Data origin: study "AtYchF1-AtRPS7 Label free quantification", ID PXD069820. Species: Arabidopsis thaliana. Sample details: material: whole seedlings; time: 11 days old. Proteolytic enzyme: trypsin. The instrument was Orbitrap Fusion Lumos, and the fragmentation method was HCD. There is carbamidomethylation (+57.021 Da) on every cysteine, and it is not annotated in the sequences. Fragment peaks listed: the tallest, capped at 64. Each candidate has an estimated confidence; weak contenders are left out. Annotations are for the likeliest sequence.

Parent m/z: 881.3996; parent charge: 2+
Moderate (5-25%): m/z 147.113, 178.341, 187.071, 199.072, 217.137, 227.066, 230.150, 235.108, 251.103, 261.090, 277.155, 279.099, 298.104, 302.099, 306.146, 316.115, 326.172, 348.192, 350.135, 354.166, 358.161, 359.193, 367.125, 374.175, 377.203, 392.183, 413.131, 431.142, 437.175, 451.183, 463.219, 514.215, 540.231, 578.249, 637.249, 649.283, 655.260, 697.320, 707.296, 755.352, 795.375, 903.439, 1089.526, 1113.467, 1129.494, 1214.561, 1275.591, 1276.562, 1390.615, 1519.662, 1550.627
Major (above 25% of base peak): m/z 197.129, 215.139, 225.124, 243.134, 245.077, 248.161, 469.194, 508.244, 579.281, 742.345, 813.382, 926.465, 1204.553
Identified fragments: 147.113: y1+, 248.161: y2+, 377.203: y3+, 508.244: y4+, 579.281: y5+, 742.345: y6+, 813.382: y7+, 926.465: y8+, 1089.526: y9+, 1204.553: y10+, 1275.591: y11+, 1390.615: y12+, 1519.662: y13+, 243.134: b2+, 230.150: y2-H2O+, 359.193: y3-H2O+, 795.375: y7-H2O+, 225.124: b2-H2O+, 354.166: b3-H2O+, 469.194: b4-H2O+, 540.231: b5-H2O+, 655.260: b6-H2O+, 215.139: a2+, 187.071: DA internal, 227.066: ED-H2O internal, 235.108: AY internal, 245.077: ED internal, 251.103: DY-CO internal, 261.090: ME internal, 277.155: YL internal, 279.099: DY internal, 298.104: EDA-H2O internal, 302.099: DAD internal, 306.146: AYA internal, 316.115: EDA internal, 348.192: YLA internal, 350.135: ADY internal, 358.161: LED internal, 392.183: DYL internal, 431.142: EDAD internal, 463.219: ADYL internal
Proposed peptides:
1. ELEDADYLAYAMETK: 0.99
PTMs: none; Elemental formula: C77H116N16O29S; Calculated mass: 1760.7815 Da; Error: +1.8 ppm; Bond coverage: 13 of 14; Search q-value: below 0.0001; Observed mass: 1760.785 Da; Order not fixed by the main ion series: E1-L2